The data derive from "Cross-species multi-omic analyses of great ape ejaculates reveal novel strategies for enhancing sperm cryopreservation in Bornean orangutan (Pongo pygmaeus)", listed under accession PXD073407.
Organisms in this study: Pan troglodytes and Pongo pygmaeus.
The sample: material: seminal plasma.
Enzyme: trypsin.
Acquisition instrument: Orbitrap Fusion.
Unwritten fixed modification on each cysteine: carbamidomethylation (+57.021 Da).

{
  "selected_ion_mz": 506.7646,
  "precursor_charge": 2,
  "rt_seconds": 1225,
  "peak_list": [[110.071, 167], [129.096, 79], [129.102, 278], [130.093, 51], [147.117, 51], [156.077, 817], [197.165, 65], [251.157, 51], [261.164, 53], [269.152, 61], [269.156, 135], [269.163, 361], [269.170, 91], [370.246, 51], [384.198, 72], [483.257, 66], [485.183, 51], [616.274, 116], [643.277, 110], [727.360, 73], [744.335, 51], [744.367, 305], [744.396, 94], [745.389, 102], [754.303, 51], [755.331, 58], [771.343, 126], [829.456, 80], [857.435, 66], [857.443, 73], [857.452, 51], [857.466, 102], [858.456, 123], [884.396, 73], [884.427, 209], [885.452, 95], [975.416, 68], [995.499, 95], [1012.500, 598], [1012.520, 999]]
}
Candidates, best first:
1) KLQCVDLH (0.99)
Molecular formula: C43H73N13O13S
Calculated monoisotopic mass: 1011.5172 Da
Explained intensity: 54%
Backbone bonds with an ion: 6 of 7
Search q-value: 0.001
Specificity: one end was not made by the enzyme
Identified fragments:
156.08	y(1)
269.16	y(2)
483.26	y(4)
643.28	y(5)
771.34	y(6)
884.43	y(7)
370.25	b(3)
744.37	b(6)
857.45	b(7)
829.46	a(7)
1012.52	precursor
110.07	immonium H